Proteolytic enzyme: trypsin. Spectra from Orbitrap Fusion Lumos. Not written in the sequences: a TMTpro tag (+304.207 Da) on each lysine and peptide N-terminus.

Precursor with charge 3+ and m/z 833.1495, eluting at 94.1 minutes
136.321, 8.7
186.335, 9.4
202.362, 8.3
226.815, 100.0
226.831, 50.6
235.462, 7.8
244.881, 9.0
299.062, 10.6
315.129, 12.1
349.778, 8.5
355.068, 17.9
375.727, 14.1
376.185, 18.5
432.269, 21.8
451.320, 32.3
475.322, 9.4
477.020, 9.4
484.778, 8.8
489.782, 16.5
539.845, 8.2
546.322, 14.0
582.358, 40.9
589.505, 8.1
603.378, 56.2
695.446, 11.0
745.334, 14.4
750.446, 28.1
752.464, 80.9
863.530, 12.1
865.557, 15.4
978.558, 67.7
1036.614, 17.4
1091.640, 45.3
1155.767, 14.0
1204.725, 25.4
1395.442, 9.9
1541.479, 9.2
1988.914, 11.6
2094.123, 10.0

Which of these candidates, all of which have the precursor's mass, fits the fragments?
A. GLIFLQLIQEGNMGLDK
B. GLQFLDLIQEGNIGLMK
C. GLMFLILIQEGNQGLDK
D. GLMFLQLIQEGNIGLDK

Option B: GLQFLDLIQEGNIGLMK. b and y ions with a match: 2 for A, 13 for B, 4 for C and 2 for D.

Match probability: 99%
Annotation: 752.464 is y4; 978.558 is b6; 603.378 is b3; 1091.640 is b7; 582.358 is y2; 451.320 is y1; 750.446 is b4; 1204.725 is b8; 376.185 is int FLD; 1036.614 is y7; 865.557 is y5; 315.129 is int QEG; 863.530 is b5; 695.446 is y3; 475.322 is b2